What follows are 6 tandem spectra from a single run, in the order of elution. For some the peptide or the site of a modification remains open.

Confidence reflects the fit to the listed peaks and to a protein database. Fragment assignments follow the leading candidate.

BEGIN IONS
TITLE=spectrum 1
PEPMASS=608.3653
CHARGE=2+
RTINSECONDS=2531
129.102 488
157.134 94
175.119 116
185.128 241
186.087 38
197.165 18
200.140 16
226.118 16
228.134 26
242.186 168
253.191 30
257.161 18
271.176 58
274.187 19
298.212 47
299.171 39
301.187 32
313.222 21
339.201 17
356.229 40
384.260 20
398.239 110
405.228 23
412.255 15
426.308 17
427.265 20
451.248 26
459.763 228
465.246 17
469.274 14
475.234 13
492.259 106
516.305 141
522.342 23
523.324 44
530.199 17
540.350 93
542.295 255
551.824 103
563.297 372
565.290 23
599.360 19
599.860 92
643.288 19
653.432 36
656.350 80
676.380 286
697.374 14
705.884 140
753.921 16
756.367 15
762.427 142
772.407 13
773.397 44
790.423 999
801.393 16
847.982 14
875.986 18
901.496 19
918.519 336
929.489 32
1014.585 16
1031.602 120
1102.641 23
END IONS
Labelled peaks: 157.13: a2+ | 175.12: y1+ | 185.13: b2+ | 200.14: internal-NI-CO | 228.13: internal-NI | 242.19: internal-LK | 257.16: y2-NH3+ | 274.19: y2+ | 298.21: b3+ | 299.17: internal-NIA | 313.22: internal-ALK | 356.23: internal-LKN | 405.23: y3+ | 426.31: b4+ | 427.27: internal-ALKN | 451.25: y8-NH3++ | 459.76: y8++ | 475.23: y4-NH3+ | 492.26: y4+ | 516.31: y9++ | 522.34: b5-H2O+ | 523.32: b5-NH3+ | 540.35: b5+ | 551.82: y10++ | 563.30: y5+ | 599.36: prec-H2O++ | 653.43: b6+ | 676.38: y6+ | 772.41: y7-H2O+ | 773.40: y7-NH3+ | 790.42: y7+ | 901.50: y8-NH3+ | 918.52: y8+ | 1014.59: y9-NH3+ | 1031.60: y9+ | 1102.64: y10+
Possible peptides:
#1 LALKNIASMVR | 99%

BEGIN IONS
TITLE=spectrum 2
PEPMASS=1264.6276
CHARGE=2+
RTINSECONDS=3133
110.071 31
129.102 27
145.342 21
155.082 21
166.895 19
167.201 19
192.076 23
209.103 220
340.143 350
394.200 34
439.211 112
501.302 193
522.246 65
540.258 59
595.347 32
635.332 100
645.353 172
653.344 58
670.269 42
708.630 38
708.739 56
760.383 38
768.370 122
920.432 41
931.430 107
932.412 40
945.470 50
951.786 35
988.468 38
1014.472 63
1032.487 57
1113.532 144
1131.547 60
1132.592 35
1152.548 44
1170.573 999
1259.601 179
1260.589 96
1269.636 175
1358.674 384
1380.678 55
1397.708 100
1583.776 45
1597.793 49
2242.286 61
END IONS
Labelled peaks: 110.07: immonium H | 129.10: y1-H2O+ | 155.08: internal-PG | 209.10: b2+ | 340.14: b3+ | 439.21: b4+ | 501.30: y5+ | 522.25: b5-H2O+ | 540.26: b5+ | 635.33: y14++ | 645.35: y7+ | 653.34: b6+ | 760.38: y8+ | 768.37: b7+ | 931.43: b8+ | 945.47: y10+ | 1014.47: b20++ | 1032.49: b9+ | 1113.53: b10-H2O+ | 1131.55: b10+ | 1152.55: y13-H2O+ | 1170.57: y13+ | 1259.60: b11+ | 1269.64: y14+ | 1358.67: b12+ | 1380.68: y15-NH3+ | 1397.71: y15+ | 1583.78: b15+
Possible peptides:
#1 AHMVTLDYTVQVPGAGQDGSPGLSK | 99%

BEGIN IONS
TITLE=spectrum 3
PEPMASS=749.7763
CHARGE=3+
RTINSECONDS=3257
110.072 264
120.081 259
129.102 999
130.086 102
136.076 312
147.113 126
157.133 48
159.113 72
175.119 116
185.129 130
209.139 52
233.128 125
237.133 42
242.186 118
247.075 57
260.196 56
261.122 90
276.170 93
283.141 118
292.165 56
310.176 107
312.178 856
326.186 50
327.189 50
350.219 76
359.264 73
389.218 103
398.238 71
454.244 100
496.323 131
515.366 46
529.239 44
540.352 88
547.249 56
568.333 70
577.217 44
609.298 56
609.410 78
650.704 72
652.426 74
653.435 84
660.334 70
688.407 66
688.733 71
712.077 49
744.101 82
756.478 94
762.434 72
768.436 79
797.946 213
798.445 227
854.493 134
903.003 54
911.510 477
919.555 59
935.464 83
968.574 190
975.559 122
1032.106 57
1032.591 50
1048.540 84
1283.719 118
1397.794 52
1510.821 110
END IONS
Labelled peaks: 110.07: immonium H | 157.13: a2+ | 175.12: y1+ | 185.13: b2+ | 312.18: y2+ | 540.35: b5+ | 650.70: y18+++ | 653.44: b6+ | 688.41: y19+++ | 712.08: y20+++ | 744.10: prec-NH3+++ | 762.43: y14++ | 797.95: y15++ | 798.45: y15++ isotope | 854.49: y16++ | 903.00: y17-NH3++ | 911.51: y17++ | 968.57: b19++ | 975.56: y18++ | 1032.11: y19++ | 1032.59: y10-H2O+
Possible peptides:
#1 LALKNIASMVRAGGLLVIDHR | 90%

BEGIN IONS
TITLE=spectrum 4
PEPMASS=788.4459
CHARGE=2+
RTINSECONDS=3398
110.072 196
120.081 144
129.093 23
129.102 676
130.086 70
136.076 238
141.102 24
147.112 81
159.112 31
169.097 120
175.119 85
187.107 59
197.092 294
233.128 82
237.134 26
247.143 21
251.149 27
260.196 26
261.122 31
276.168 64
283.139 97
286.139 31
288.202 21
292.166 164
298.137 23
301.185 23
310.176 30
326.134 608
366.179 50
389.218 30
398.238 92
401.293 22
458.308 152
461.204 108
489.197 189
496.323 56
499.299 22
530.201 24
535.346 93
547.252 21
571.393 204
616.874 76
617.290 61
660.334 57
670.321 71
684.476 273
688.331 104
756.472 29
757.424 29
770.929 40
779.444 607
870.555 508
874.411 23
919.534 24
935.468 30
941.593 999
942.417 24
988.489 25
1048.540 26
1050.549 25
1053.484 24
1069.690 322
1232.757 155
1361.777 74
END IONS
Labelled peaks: 136.08: immonium Y | 175.12: y1+ | 187.11: a2+ | 197.09: b2-H2O+ | 288.20: y2+ | 292.17: internal-YK | 326.13: b3-H2O+ | 401.29: y3+ | 458.31: y4+ | 489.20: b4-H2O+ | 499.30: internal-KAWL | 535.35: y9++ | 571.39: y5+ | 616.87: y10++ | 617.29: b5-H2O+ | 684.48: y6+ | 688.33: b6-H2O+ | 779.44: prec-H2O++ | 870.56: y7+ | 874.41: b7-H2O+ | 941.59: y8+ | 988.49: b8-NH3+ | 1069.69: y9+ | 1232.76: y10+ | 1361.78: y11+
Possible peptides:
#1 [Acetyl]-TAEYKAWLLGLLR | 99%

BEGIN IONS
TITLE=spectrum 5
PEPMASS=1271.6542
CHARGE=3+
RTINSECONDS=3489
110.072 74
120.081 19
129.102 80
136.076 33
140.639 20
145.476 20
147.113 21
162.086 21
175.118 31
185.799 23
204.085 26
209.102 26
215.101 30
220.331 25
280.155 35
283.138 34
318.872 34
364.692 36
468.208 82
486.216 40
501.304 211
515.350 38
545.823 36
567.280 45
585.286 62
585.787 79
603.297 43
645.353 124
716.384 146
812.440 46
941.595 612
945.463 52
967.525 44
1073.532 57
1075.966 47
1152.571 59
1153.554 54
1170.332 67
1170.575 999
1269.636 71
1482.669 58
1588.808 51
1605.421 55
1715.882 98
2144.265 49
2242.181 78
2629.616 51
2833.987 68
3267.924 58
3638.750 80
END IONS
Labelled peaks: 110.07: immonium H | 129.10: y1-H2O+ | 136.08: immonium Y | 147.11: y1+ | 209.10: internal-AH | 215.10: b2+ | 283.14: internal-PGAG | 486.22: b5-H2O+ | 501.30: y5+ | 585.29: b6-H2O+ | 585.79: y13++ | 603.30: b6+ | 645.35: y7+ | 716.38: b7+ | 812.44: b15++ | 945.46: y10+ | 1073.53: y12+ | 1152.57: y13-H2O+ | 1153.55: y13-NH3+ | 1170.58: y13+ | 1269.64: y14+
Possible peptides:
#1 DVTTSVLIVNNKAHMVTLDYTVQVPGAGQDGSPGLSK isolated at M+1 | 65%
#2 DVTTSVLIVN[Deamidated]NKAHMVTLDYTVQVPGAGQDGSPGLSK | 10%
#3 DVTTSVLIVNN[Deamidated]KAHMVTLDYTVQVPGAGQDGSPGLSK | 10%

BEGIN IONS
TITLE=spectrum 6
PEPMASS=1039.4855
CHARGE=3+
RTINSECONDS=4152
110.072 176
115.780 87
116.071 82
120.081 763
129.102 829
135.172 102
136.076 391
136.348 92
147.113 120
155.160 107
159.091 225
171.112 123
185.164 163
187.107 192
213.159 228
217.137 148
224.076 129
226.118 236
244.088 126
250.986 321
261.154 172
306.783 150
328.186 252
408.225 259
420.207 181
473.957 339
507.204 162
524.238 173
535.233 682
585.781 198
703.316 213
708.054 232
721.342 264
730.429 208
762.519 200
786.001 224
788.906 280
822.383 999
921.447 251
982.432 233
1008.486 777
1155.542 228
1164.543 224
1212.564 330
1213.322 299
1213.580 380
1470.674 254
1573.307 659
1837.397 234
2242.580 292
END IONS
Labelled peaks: 120.08: immonium F | 129.10: y1-H2O+ | 147.11: y1+ | 171.11: internal-VA | 185.16: a2+ | 187.11: internal-SV | 213.16: b2+ | 328.19: b3+ | 420.21: y4+ | 535.23: y5+ | 703.32: y7-H2O+ | 721.34: y7+ | 822.38: y8+ | 921.45: y9+ | 1008.49: y10+ | 1155.54: y11+ | 1212.56: y12+ | 1470.67: y14+
Possible peptides:
#1 VLDVAC[Carbamidomethyl]GTGVDSIM[Oxidation]LVEEGFSVTSVDASDK | 90%

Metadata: Sample from Homo sapiens. Protease: trypsin. Peptide fragmentation: HCD.